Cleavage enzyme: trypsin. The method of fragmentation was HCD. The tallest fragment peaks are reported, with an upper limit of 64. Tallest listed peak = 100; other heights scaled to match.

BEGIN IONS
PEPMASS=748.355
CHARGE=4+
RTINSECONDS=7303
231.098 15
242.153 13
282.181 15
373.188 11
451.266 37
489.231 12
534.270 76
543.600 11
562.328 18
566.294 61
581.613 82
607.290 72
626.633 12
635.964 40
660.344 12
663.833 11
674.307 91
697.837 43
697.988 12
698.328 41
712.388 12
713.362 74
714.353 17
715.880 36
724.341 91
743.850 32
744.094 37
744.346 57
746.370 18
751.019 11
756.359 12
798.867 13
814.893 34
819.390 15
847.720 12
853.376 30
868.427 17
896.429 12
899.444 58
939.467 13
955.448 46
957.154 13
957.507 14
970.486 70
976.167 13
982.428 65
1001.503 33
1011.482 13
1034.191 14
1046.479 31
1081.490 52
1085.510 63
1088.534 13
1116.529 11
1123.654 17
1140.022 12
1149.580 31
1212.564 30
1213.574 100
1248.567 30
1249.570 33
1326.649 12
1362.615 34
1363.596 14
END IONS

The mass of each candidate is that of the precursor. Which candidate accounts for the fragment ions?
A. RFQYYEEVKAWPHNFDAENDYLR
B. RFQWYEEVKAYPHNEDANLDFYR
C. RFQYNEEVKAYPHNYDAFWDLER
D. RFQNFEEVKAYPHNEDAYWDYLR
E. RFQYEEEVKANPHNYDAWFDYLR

Answer: E

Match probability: 0.99
Annotation:
451.266: y3
543.600: b13³⁺
566.294: y4
581.613: b14³⁺
635.964: b15³⁺
674.307: b16³⁺
697.837: b11²⁺
697.988: b17³⁺
713.362: y5
724.341: b5
743.850: parent-H2O⁴⁺
744.094: parent-NH3⁴⁺
744.346: parent-NH3⁴⁺+i
746.370: b12²⁺
756.359: y18³⁺
798.867: y12²⁺
814.893: b13²⁺
853.376: b6
899.444: y6
955.448: y15²⁺
970.486: y7
982.428: b7
1046.479: b17²⁺
1081.490: b8
1085.510: y8
1248.567: y9
1249.570: y9+i
1362.615: y10